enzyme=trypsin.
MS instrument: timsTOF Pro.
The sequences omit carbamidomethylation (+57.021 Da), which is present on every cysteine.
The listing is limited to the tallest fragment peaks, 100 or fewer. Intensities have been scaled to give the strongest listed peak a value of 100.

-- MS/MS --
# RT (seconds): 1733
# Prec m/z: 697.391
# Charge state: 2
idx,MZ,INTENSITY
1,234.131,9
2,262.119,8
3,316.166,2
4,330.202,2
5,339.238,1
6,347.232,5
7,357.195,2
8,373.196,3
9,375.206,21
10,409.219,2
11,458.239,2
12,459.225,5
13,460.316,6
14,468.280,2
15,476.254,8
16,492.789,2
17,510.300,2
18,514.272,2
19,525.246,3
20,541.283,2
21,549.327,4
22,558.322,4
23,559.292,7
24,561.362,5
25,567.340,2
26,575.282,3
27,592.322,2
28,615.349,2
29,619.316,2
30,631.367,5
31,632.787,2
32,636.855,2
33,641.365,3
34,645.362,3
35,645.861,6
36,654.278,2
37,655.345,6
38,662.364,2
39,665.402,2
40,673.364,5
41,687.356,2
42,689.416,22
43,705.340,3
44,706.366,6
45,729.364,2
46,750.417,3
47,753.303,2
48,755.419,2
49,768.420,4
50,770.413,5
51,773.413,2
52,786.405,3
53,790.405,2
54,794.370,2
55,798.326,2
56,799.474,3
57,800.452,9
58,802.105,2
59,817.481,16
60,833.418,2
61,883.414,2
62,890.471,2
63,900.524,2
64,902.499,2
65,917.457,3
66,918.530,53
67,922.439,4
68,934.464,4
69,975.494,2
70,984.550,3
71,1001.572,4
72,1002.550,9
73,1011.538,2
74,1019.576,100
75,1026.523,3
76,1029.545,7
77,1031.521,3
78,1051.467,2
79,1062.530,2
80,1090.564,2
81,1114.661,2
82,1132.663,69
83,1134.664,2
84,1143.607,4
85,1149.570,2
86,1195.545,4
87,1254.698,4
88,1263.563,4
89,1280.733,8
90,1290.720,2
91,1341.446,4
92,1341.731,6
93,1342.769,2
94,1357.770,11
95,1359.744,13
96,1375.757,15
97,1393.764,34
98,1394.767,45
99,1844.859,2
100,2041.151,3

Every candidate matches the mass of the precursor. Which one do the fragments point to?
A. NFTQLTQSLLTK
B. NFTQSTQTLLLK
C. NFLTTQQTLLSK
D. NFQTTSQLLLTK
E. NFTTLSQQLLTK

Best fit: C
Match counts for b and y ions: 5 for A, 2 for B, 14 for C, 2 for D and 3 for E.

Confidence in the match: 99%
Interpreted peaks: 262.119 b2; 330.202 y3-NH3; 347.232 y3; 357.195 b3-H2O; 375.206 b3; 458.239 b4-H2O; 459.225 b4-NH3; 460.316 y4; 476.254 b4; 510.300 y9++; 558.322 y10-NH3++; 559.292 b5-H2O; 561.362 y5; 631.367 y11-H2O++; 687.356 b6-H2O; 689.416 y6; 799.474 y7-H2O; 800.452 y7-NH3; 817.481 y7; 833.418 b7; 900.524 y8-H2O; 918.530 y8; 934.464 b8; 1001.572 y9-H2O; 1002.550 y9-NH3; 1019.576 y9; 1029.545 b9-H2O; 1114.661 y10-H2O; 1132.663 y10; 1143.607 b10-NH3